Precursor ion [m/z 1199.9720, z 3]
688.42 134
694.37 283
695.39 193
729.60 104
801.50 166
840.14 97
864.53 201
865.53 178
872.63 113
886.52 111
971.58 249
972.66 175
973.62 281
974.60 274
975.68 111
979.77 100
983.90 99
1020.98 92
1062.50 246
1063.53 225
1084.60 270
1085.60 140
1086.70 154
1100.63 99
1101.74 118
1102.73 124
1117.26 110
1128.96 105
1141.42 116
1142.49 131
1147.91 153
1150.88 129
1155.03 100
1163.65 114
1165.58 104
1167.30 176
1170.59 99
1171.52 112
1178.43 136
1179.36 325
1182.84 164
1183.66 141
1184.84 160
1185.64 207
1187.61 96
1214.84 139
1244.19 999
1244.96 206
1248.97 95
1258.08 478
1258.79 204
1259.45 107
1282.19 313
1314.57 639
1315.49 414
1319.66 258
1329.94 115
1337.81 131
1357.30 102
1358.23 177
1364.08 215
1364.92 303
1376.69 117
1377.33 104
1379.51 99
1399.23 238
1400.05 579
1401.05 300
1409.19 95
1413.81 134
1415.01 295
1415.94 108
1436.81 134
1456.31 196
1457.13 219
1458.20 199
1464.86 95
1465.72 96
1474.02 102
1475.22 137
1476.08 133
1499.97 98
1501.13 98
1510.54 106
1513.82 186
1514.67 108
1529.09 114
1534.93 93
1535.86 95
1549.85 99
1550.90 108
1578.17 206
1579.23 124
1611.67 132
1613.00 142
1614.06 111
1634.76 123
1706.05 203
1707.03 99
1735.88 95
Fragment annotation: 688.42: b6+, 801.50: b7+, 886.52: y8+, 971.58: b9+, 972.66: b9+ iso1, 973.62: y9+, 979.77: y18++, 1101.74: y10+, 1185.64: b11+, 1214.84: y11+, 1258.08: y24++, 1314.57: y25++, 1329.94: y12+, 1364.08: y26++, 1499.97: y14+, 1501.13: y14+ iso1, 1578.17: y30++, 1613.00: y15+, 1614.06: y15+ iso1
Candidate: KAMLEDIAVLTGGEVITEDLGLDLKSTQIAQLGR - firm
PTMs: none
Monoisotopic mass: 3596.9335 Da
Source protein: Chaperonin GroEL (groEL, P28598)
Observed mass: 3596.894 Da
Order not fixed by the main ion series: K1-L4, E5-D6, G12-I16, T17-D19, G21-L22, T27-R34

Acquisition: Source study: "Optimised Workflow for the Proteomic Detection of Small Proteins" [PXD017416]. The sample material stems from Bacillus subtilis subsp. subtilis str. 168. Recorded for this sample: strain: 168 trp+; material: cells (intracellular proteins); extract: Arg-C digest; method: LTQ Orbitrap Elite, CID. Ion dissociation was performed by CID. Fragments were measured at unit resolution, so match them within 0.5 m/z.